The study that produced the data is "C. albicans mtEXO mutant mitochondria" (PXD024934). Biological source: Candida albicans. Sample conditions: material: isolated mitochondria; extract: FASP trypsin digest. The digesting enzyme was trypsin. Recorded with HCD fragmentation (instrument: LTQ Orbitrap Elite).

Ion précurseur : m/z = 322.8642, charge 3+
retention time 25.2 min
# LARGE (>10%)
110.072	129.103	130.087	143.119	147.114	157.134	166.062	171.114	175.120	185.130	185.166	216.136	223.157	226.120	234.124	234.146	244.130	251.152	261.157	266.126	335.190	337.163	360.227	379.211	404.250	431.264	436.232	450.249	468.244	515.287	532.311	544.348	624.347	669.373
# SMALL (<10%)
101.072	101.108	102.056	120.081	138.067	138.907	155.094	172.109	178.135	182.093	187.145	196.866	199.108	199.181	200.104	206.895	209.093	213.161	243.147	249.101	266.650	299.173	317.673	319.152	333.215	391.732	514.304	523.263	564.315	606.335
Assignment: AIIHQAVSK (almost certain, 99%)
Modifications: none; Formula: C43H75N13O12; Calculated mass: 965.5658 Da; Error: +5.1 ppm; Measured neutral mass: 965.571 Da
Peak labels:
147.114 y1
234.146 y2
333.215 y3
404.250 y4
532.311 y5
669.373 y6
335.190 y6(2+)
391.732 y7(2+)
185.130 b2
129.103 y1-H2O
130.087 y1-NH3
216.136 y2-H2O
514.304 y5-H2O
515.287 y5-NH3
157.134 a2
143.119 int. AV-CO
171.114 int. AV
172.109 int. QA-CO
200.104 int. QA
223.157 int. IH-CO
251.152 int. IH
266.126 int. HQ
299.173 int. QAV
337.163 int. HQA
379.211 int. IHQ
436.232 int. HQAV
450.249 int. IHQA
101.072 immonium Q
101.108 immonium K
110.072 immonium H